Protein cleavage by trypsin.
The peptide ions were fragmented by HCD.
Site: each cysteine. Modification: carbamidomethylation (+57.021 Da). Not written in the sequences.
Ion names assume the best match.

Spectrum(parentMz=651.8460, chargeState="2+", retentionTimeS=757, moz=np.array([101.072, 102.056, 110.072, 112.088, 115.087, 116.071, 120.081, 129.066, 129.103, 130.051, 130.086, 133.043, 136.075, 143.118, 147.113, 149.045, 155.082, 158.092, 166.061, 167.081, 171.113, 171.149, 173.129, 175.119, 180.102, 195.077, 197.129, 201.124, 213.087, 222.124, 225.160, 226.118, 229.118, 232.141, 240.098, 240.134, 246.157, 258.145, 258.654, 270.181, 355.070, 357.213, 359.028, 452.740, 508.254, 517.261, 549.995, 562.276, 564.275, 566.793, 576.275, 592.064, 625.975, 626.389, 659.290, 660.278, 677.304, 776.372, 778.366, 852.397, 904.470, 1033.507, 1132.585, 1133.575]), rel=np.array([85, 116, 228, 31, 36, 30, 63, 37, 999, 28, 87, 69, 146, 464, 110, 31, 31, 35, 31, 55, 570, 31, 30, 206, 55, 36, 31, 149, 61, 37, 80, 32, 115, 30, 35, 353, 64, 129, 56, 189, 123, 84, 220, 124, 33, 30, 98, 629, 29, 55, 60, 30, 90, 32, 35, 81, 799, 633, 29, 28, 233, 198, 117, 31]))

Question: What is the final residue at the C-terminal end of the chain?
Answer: The residue is arginine (R).

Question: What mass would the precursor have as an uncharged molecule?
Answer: By the relation M = (m/z − 1.00728) × 2, M is 1301.677 Da.

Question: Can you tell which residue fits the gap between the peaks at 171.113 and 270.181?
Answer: gap=99.068; residue=valine (V); residue mass=99.068

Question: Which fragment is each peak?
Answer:
102.06: immonium E
112.09: immonium R-NH3
133.04: immonium C(cam)
143.12: a2
158.09: y1-NH3
171.11: b2
175.12: y1
201.12: VE-CO internal
229.12: VE internal
232.14: y2
240.13: EK-H2O internal
258.15: EK internal
270.18: b3
357.21: VEK internal
452.74: y8(2+)
508.25: y9-H2O(2+)
517.26: y9(2+)
562.28: y5
566.79: y10(2+)
626.39: b6
660.28: y6-NH3
677.30: y6
776.37: y7
904.47: y8
1033.51: y9
1132.59: y10

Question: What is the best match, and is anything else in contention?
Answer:
#1 AVVEKVN(deam)GCLGR, 99%

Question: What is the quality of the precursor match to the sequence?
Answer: The calculated value is m/z 651.8454, and the resulting error is +1.0 ppm.

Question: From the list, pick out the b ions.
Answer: b2, b3 and b6.